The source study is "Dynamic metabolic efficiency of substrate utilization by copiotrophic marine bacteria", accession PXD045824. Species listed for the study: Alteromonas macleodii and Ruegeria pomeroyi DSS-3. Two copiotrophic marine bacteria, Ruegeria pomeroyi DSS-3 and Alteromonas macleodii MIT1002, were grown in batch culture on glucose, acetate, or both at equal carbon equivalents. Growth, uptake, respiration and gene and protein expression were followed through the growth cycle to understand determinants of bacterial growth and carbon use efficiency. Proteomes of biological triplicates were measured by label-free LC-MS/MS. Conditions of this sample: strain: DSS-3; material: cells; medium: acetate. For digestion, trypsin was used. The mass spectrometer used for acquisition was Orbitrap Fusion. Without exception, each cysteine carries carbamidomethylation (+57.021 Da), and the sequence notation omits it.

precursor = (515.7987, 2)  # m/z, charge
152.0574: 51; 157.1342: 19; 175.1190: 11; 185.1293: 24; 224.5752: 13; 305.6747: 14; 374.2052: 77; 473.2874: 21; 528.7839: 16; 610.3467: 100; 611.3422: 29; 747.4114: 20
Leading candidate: ALVHHNALR
How sure: very strong
Modified residues: none
Calculated mass: 1029.5832 Da
Precursor mass error: -0.3 ppm
Intensity explained: 72%
Cleavages seen: 5 of 8
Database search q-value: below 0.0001
Protein's organism: Ruegeria pomeroyi
Order not shown by the fragments: A1-L2, N6-L8
Annotation:
610.35: y5
374.21: y6++
185.13: b2
473.29: y4
747.41: y6
157.13: a2
305.67: y5++
175.12: y1